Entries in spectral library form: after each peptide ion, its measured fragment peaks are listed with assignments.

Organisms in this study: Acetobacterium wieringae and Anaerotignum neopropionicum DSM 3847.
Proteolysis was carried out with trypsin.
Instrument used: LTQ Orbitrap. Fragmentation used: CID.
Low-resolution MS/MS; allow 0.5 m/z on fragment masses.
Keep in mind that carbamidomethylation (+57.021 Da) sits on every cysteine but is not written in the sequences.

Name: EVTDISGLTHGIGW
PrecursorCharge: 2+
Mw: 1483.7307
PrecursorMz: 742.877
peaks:
244.01/587 [y2-H2O+] 262.21/2554 [y2+] 277.01/525 295.31/393 427.25/328 [b4-H2O+] 479.76/332
504.53/314 530.61/441 539.94/1263 553.08/288 555.55/447 558.21/423 [b5+]
565.86/820 572.33/381 594.59/538 595.78/335 598.32/412 603.74/1239
621.40/373 622.17/4009 624.27/369 627.53/647 648.78/368 650.79/1448
657.41/1677 659.71/2412 660.50/305 665.43/505 666.41/1038 670.42/1180 [y6+]
705.15/580 706.66/434 714.51/385 724.77/2510 725.50/399 733.10/2092
733.97/984 779.36/1295 797.48/513 [b8-H2O+] 815.44/415 [b8+] 818.39/1644 840.37/2668 [y8+]
927.41/2639 [y9+] 930.99/875 991.71/386 1013.33/306 1040.46/505 [y10+] 1077.33/518
1088.50/420 1128.57/397 1148.63/316 1155.46/401 [y11+] 1171.82/347 1188.85/732
1189.72/2018 1190.73/320 1205.55/3274 [b12-H2O+] 1206.63/431 [b12-H2O+ isotope] 1222.76/923 1223.46/10000 [b12+]
1242.48/1538 1256.48/1649 [y12+] 1280.55/1965 [b13+] 1313.53/318
Assignment confidence: 99%